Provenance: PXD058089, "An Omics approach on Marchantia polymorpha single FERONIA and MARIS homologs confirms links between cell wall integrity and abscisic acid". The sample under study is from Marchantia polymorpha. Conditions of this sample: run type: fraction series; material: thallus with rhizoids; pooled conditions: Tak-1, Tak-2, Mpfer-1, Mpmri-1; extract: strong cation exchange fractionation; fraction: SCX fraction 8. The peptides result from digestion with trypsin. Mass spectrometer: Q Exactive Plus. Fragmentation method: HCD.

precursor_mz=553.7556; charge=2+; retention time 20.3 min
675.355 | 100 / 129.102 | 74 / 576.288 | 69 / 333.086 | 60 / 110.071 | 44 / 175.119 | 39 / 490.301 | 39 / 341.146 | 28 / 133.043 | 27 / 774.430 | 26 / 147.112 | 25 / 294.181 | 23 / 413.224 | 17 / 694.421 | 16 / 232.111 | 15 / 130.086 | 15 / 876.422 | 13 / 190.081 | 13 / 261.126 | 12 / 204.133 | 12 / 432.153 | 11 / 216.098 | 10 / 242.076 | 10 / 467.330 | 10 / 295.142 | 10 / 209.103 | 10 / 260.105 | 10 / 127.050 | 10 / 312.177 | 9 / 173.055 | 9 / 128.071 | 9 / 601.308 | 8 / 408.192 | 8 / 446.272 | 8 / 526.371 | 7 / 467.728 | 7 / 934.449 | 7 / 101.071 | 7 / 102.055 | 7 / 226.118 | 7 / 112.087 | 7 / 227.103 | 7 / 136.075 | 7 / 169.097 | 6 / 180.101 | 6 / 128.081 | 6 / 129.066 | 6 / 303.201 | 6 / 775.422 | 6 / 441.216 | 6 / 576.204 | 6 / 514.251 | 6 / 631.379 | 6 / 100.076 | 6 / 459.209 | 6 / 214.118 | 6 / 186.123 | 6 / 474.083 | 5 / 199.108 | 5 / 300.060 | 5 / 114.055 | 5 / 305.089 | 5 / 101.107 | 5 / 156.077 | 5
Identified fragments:
175.119,y1 +R
312.177,y2 +H
413.224,y3 +T
576.288,y4 +Y
675.355,y5 +V
774.430,y6 +V
934.449,y7 +C[Carbamidomethyl]
467.728,y7++
173.055,b2 +GD
333.086,b3 +C[Carbamidomethyl]
432.153,b4 +V
305.089,a3
232.111,internal C[Carbamidomethyl]V-CO
260.105,internal C[Carbamidomethyl]V
110.071,Imm-H
112.087,Imm-R-NH3
133.043,Imm-C(cam)
136.075,Imm-Y
Candidates: {"GDC[Carbamidomethyl]VVYTHR": 0.99}
Modified residues: carbamidomethylation on C3
Error: -0.8 ppm
Cleavages seen: 7 of 8
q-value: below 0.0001
Order not shown by the fragments: G1-D2